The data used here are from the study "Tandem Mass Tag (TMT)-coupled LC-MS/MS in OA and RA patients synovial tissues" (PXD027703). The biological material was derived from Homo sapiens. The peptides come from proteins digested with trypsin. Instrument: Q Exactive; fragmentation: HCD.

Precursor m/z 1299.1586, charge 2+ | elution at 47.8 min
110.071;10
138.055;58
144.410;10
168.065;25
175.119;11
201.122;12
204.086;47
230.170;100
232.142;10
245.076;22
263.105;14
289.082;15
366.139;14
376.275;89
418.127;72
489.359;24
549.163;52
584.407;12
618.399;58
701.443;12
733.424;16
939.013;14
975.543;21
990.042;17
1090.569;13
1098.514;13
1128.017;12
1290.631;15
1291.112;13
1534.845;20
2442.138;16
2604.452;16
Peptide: [Acetyl]-MDEMATTQISK[TMT6plex]DELDELK[TMT6plex]
Certainty: confident
Competing matches: none in contention
Formula: C104[13C]8H187N23[15N]2O40S2; Intensity explained: 64%; Bond coverage: 11 of 17; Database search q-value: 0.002; From protein: Plastin-3 (PLS3, P13797); Location: 1-18; Taxon: Homo sapiens; Observed mass: 2596.303 Da
What each peak is: tag ion = 230.170, y1 = 376.275, b3 = 418.127, y3 = 618.399, b4 = 549.163, y2 = 489.359, int DE = 245.076, y6 = 975.543, y9 = 1534.845, y4 = 733.424, b2 = 289.082, precursor-NH3^2 = 1290.631, y12^2 = 939.013, y7 = 1090.569, int IS = 201.122